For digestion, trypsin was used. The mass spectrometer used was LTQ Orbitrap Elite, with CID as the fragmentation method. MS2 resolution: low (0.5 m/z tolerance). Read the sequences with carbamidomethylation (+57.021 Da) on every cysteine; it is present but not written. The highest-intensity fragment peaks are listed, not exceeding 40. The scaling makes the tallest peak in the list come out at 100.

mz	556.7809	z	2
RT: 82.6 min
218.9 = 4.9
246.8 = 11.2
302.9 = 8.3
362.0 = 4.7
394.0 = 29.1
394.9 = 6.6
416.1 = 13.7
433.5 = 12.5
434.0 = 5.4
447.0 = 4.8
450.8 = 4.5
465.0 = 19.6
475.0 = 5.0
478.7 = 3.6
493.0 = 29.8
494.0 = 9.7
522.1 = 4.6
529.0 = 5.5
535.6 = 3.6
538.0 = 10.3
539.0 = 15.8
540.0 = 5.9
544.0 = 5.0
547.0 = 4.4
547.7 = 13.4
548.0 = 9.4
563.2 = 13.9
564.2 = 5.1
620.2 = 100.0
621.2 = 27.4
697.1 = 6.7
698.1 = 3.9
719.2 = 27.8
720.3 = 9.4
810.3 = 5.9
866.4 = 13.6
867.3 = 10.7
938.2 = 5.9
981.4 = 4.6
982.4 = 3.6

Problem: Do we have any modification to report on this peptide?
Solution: No modifications to list.

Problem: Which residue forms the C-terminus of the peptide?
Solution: Residue: arginine (R).

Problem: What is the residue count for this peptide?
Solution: 9 residues in total.

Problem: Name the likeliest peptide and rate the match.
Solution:
- MDFVGFLQR (almost certain)

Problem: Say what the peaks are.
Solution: y2 = 302.9, y3 = 416.1, y4 = 563.2, y5 = 620.2, y6 = 719.2, y7 = 866.4, y7++ = 433.5, y8 = 981.4, b2 = 246.8, b3 = 394.0, b4 = 493.0, b6 = 697.1, b7 = 810.3, b8 = 938.2, b4-H2O = 475.0, a2 = 218.9, a4 = 465.0, a5 = 522.1, precursor-H2O++ = 547.7, b3 iso1 = 394.9, b4 iso1 = 494.0, y4 iso1 = 564.2, y5 iso1 = 621.2, b6 iso1 = 698.1, y6 iso1 = 720.3, y8 iso1 = 982.4

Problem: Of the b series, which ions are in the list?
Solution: b2, b3, b4, b6, b7 and b8.

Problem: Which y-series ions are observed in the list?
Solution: y2, y3, y4, y5, y6, y7 and y8.

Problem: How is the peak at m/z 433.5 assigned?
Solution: The ion observed at m/z 433.5 is y7++. It represents the last 7 residues (FVGFLQR), charge 2+.

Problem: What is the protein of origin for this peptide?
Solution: Glycosyl transferase family 28 C-terminal domain-containing protein (A4A59_32605, A0A154I9A9, Rhizobium leguminosarum), residues 194 to 202; it is shared, with other genes numbering 16.